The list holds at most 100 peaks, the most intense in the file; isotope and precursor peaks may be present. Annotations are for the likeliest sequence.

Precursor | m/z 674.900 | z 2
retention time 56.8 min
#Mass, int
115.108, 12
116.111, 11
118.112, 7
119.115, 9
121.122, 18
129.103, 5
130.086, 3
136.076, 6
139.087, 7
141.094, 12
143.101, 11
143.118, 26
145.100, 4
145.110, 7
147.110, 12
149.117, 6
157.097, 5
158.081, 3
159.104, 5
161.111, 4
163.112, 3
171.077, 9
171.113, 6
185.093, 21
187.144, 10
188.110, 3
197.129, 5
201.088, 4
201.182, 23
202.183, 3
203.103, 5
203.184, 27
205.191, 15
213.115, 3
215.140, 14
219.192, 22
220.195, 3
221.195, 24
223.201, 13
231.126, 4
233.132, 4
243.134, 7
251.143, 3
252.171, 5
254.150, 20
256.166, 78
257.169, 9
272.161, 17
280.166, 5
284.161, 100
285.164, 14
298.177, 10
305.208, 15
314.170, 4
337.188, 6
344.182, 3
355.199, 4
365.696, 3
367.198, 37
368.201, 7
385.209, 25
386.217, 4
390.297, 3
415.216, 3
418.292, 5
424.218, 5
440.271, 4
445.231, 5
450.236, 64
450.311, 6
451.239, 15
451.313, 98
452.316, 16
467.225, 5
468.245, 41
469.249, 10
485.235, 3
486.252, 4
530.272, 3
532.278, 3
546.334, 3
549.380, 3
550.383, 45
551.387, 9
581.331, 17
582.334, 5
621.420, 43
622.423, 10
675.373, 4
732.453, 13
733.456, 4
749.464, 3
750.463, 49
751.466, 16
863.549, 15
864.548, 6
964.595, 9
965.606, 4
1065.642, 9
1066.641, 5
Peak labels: 451.313 [y1 +K(itraq8)], 550.383 [y2 +V], 621.420 [y3 +A], 750.463 [y4 +E], 863.549 [y5 +I], 964.595 [y6 +T], 1065.642 [y7 +T], 171.077 [b2 +(ac)-AG], 284.161 [b3 +I], 385.209 [b4 +T], 486.252 [b5 +T], 732.453 [y4-H2O], 367.198 [b4-H2O], 468.245 [b5-H2O], 581.331 [b6-H2O], 256.166 [a3], 143.118 [int(GI-CO)], 171.113 [int(GI)], 185.093 [int(TT-H2O)], 187.144 [int(IT-CO)], 197.129 [int(IT-H2O)], 201.088 [int(EA)], 203.103 [int(TT)], 215.140 [int(IT)], 243.134 [int(IE)], 254.150 [int(GIT-H2O)], 272.161 [int(GIT)], 314.170 [int(IEA)], 344.182 [int(TIE)], 415.216 [int(TIEA)], 445.231 [int(TTIE)], 115.108 [reporter ion], 116.111 [reporter ion], 118.112 [reporter ion], 119.115 [reporter ion], 121.122 [reporter ion], 257.169 [a3+i], 285.164 [b3+i], 368.201 [b4-H2O+i], 452.316 [y1+i], 469.249 [b5-H2O+i], 551.387 [y2+i], 582.334 [b6-H2O+i], 622.423 [y3+i], 733.456 [y4-H2O+i], 751.466 [y4+i], 864.548 [y5+i], 965.606 [y6+i], 1066.641 [y7+i]
Call: (ac)-AGITTIEAVK(itraq8), probability 0.99
Cleavages seen: 8 of 9; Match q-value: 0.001; From protein: Tropomyosin 3 (TPM3, A0A0B8RZ16); Position in protein: 2-11; Precursor neutral mass: 1347.785 Da; Order taken from the database: A1-G2

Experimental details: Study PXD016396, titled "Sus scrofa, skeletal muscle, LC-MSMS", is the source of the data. Species: Sus scrofa domesticus. Conditions of this sample: run type: fraction series; strain: Duroc x Landrace x Large White crossbred; material: longissimus dorsi skeletal muscle; multiplexed diets: control (1.31% lysine), lysine deficiency (0.83% lysine), lysine rescue, pooled reference; fraction: 12. Protease used: trypsin. Data were collected with HCD fragmentation on Orbitrap Fusion.